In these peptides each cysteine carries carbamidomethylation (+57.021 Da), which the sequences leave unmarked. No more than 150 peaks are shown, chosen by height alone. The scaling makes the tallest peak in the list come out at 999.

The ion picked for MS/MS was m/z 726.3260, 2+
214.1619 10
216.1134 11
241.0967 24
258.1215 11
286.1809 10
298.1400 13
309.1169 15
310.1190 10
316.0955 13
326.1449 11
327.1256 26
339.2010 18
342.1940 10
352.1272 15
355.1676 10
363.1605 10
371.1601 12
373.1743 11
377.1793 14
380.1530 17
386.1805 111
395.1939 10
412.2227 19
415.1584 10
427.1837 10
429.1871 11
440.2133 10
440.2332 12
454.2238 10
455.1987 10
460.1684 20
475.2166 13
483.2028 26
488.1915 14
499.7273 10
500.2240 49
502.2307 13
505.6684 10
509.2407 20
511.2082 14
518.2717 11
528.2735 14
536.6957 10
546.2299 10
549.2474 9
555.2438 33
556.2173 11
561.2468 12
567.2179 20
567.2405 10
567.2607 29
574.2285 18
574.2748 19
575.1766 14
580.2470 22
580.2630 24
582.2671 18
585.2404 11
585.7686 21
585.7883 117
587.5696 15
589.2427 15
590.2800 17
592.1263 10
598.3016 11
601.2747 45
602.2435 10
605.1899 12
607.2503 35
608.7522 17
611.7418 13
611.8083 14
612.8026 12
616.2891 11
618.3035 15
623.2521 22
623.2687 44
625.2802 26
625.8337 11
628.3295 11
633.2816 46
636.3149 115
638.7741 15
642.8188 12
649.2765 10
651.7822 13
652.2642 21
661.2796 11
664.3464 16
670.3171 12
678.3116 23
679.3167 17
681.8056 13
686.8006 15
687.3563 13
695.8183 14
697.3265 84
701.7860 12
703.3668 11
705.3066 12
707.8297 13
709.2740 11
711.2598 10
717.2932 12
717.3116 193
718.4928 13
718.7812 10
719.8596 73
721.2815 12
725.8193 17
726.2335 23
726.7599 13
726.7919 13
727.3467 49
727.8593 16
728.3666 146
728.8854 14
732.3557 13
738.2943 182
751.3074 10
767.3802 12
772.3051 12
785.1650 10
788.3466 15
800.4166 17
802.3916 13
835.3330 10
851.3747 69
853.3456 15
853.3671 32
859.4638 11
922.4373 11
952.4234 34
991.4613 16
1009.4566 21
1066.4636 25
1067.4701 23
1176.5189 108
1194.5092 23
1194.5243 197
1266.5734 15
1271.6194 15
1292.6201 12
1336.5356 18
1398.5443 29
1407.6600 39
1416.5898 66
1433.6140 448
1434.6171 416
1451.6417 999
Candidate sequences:
1. WAQNTIDDTEMK | 0.99
Mods: none
Intensity explained: 41%
Bond coverage: 7 of 11
Observed mass: 1450.637 Da
Identified fragments:
y5: 623.2687
y6: 738.2943
y7: 851.3747
y8: 952.4234
y9: 1066.4636
y10: 1194.5243
y11^2+: 633.2816
b2: 258.1215
b3: 386.1805
b4: 500.2240
b5: 601.2747
y10-18: 1176.5189
b4-17: 483.2028
b6-17: 697.3265
precursor-18^2+: 717.3116
precursor: 1451.6417
y9 13C: 1067.4701

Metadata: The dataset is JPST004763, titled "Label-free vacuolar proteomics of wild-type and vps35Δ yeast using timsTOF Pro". Organism: Saccharomyces cerevisiae. Conditions of this sample: strain: BY4741; material: isolated vacuoles; genotype: vps35 deletion; time: stationary phase. The digestion used trypsin. Recorded on timsTOF Pro.